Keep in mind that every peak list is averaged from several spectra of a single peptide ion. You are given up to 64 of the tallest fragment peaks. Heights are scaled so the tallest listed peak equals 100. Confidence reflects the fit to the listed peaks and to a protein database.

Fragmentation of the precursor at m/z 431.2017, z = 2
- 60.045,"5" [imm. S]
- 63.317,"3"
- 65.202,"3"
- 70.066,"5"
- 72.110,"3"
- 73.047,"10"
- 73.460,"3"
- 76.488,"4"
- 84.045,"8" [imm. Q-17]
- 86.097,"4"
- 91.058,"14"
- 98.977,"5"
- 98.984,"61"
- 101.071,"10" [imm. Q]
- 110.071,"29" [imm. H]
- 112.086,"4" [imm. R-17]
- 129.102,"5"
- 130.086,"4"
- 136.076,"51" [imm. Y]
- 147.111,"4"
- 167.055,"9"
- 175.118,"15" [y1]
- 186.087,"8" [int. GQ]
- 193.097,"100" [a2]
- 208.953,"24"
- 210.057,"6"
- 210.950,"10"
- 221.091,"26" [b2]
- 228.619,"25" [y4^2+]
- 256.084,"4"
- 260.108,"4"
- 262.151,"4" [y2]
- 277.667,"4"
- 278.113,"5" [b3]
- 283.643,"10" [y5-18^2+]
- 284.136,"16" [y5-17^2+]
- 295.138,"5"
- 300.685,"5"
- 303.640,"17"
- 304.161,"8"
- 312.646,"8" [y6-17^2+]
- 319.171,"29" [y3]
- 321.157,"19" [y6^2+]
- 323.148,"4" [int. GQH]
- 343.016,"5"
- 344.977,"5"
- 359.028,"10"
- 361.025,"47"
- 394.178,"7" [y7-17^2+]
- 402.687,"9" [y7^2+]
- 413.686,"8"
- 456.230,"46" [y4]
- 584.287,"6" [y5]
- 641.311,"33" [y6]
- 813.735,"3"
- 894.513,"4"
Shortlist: {"GYGQHGSR": "99%"}
Chemical formula: C35H52N14O12
Share of listed intensity explained: 61%
Backbone bonds with an ion: 7 of 7

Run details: Species sampled: Homo sapiens. Ions fragmented via HCD.